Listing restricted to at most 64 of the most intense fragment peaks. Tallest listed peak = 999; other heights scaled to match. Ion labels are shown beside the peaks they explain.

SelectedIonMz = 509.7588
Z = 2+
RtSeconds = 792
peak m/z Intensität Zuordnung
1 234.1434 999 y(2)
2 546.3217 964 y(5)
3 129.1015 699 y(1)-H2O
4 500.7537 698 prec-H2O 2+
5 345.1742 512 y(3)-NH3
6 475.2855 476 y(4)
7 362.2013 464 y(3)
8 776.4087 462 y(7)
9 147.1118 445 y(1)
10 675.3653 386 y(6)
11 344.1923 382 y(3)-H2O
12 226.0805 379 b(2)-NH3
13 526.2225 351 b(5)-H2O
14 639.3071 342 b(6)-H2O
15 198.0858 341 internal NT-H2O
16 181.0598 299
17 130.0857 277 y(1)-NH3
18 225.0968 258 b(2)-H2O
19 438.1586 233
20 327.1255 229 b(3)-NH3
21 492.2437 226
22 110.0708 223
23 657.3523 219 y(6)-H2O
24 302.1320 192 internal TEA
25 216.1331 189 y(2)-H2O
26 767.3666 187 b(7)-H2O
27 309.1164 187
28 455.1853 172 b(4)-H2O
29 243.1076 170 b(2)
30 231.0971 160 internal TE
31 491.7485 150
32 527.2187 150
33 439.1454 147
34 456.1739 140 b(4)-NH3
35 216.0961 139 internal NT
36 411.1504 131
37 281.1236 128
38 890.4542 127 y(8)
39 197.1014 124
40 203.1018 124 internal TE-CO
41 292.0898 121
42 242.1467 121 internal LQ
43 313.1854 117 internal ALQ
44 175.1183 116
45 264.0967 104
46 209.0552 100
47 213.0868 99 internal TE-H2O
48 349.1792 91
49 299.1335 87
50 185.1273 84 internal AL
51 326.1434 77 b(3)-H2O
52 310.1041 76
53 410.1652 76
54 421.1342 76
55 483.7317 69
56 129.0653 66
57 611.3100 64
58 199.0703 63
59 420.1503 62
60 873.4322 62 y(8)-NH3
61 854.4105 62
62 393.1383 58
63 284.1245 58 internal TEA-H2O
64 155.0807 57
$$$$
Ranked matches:
  QNTEALQSK 99%
Mods: none | Chemical formula: C41H71N13O17 | Monoisotopic mass: 1017.5091 Da | Precursor error: -5.9 ppm | From protein: 2,4-dienoyl-CoA reductase [(3E)-enoyl-CoA-producing], mitochondrial (DECR1, Q16698) | Position in protein: 34-42 | Neutral mass: 1017.503 Da | Stretches of unproven order: none

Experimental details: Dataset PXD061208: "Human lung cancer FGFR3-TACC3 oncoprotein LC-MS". Organism of origin: Homo sapiens. The sample: strain: A549; material: cell lysate immunoprecipitate; extract: anti-FLAG immunoprecipitation. Proteins were proteolysed with trypsin. Acquired on Orbitrap Exploris 480 with HCD.